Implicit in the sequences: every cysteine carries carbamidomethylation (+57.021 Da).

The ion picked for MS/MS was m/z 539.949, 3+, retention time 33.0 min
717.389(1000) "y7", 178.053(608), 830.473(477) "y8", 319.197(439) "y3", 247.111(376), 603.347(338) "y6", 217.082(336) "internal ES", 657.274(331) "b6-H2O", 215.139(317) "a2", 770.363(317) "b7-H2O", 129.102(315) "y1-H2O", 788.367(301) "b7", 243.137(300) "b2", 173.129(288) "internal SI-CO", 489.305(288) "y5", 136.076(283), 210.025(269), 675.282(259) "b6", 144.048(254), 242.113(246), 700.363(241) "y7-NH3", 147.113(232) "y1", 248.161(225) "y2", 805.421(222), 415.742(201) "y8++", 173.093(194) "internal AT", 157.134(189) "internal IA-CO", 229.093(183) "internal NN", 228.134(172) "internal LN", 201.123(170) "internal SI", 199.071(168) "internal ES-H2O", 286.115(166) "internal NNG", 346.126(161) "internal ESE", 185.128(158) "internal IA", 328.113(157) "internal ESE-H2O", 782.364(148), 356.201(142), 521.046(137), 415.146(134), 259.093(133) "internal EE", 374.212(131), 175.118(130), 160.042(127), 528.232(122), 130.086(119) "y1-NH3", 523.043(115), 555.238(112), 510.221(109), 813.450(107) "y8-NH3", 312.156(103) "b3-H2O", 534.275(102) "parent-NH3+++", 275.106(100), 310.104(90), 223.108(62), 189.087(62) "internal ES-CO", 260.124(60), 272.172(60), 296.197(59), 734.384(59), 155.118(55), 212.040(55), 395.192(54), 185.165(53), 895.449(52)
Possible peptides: {"IESEESILNNGIATK": "99%"}
Calculated mass: 1616.8257 Da
Source protein: Uncharacterized protein (DDB_G0267828, Q55G46)
Position in protein: 155-169
Organism: Dictyostelium discoideum
Precursor neutral mass: 1616.825 Da
Order not fixed by the main ion series: I1-E2, S3-S6, G11-I12

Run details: Organism(s): Dictyostelium discoideum. Sample conditions: strain: AX3; genotype: wild type; treatment: immunoprecipitation with anti-O-Ser-fucose antibody; extract: anti-FOS immunoprecipitate. Proteolysis: trypsin. How were the spectra acquired? On Q Exactive Plus, using HCD.